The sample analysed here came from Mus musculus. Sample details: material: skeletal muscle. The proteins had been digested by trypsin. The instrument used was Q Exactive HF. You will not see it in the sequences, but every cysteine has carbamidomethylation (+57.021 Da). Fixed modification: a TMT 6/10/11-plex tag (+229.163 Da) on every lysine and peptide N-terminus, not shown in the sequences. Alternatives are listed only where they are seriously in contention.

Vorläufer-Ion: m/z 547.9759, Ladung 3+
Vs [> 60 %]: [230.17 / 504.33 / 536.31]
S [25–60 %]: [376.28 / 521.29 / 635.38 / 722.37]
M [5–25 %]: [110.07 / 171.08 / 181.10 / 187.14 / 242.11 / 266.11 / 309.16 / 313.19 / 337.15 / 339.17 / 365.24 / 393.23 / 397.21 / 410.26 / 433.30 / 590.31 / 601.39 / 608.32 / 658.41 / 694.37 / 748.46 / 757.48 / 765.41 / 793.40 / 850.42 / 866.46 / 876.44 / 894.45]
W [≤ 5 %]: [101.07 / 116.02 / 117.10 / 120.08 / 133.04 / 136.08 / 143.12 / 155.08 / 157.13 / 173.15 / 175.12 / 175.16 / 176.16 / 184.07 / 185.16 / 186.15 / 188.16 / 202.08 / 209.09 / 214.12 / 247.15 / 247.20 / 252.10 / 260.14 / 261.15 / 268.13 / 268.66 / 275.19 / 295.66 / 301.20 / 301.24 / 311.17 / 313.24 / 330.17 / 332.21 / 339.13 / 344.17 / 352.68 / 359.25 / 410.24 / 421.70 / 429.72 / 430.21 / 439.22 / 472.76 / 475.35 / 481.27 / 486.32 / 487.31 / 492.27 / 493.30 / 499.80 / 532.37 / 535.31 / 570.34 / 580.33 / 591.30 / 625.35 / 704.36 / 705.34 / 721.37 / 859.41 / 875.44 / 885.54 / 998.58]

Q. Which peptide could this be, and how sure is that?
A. {"YQSNATLVCK": "high, 99%"}

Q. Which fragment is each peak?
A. 101.07 (imm. Q), 133.04 (imm. C(cam)), 136.08 (imm. Y), 184.07 (internal SN-H2O), 202.08 (internal SN), 230.17 (intact tag), 260.14 (y2-NH3++), 268.66 (y2++), 359.25 (y1-NH3), 365.24 (a1), 376.28 (y1), 393.23 (b1), 493.30 (a2), 521.29 (b2), 536.31 (y2), 580.33 (a3), 590.31 (b3-H2O), 591.30 (b3-NH3), 608.32 (b3), 635.38 (y3), 694.37 (a4), 704.36 (b4-H2O), 705.34 (b4-NH3), 722.37 (b4), 748.46 (y4), 765.41 (a5), 793.40 (b5), 866.46 (a6), 876.44 (b6-H2O), 894.45 (b6)

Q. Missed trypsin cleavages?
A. The peptide contains none.

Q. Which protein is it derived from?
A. Titin (Ttn, A2ASS6), residues 32730 to 32739.

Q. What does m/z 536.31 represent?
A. Identity of m/z 536.31: y2 - the last 2 residues (CK), charge 1+.

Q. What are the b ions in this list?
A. b1, b2, b3, b4, b5 and b6.